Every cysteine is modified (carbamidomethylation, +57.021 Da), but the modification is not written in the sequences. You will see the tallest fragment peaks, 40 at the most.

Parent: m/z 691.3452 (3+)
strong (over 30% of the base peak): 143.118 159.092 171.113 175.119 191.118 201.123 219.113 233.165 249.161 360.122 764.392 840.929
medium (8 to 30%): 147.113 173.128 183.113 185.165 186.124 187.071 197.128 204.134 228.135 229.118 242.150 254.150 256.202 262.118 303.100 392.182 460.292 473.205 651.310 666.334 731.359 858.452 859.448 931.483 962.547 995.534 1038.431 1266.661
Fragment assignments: 175.119 y1 | 731.359 y6 | 931.483 y8 | 303.100 b2 | 360.122 b3 | 473.205 b4
Plausible peptides: {"[+42.0106]-MEGLVVAAGGDVSLHNFSAR": 0.90}
Modified residues: acetylation on the N-terminus; Molecular formula: C89H142N26O29S; Matched intensity: 19%; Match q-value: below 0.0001; Protein match: Proteasome assembly chaperone 4 (PSMG4, Q5JS54); Location: 1-20; Protein's organism: Homo sapiens; Residues whose order the peaks leave open: M1-E2, V5-V12, S13-L14, H15-A19

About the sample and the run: The sample material stems from Homo sapiens. Digestion protease: trypsin. Fragment spectra were generated by HCD and measured on Q Exactive.